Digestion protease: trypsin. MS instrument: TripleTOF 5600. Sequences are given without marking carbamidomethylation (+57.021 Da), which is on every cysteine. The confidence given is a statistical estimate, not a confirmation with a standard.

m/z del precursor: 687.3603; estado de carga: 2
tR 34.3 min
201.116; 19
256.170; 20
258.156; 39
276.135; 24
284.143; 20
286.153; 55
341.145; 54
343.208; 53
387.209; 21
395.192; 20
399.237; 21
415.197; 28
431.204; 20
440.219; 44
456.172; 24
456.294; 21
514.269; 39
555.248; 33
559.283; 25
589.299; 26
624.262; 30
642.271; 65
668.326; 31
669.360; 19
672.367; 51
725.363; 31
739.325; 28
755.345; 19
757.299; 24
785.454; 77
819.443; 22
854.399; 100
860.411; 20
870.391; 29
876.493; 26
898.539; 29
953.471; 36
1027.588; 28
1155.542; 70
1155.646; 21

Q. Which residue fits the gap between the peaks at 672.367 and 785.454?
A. Difference 113.087, in line with leucine or isoleucine (L/I) (residue mass 113.084).

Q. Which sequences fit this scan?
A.
- AFGAELILTDPAR | 90%

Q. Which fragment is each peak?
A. 276.14: b3, 343.21: y3, 440.22: y4-H2O, 559.28: y5, 589.30: b6, 672.37: y6, 785.45: y7, 898.54: y8, 1027.59: y9, 1155.65: y11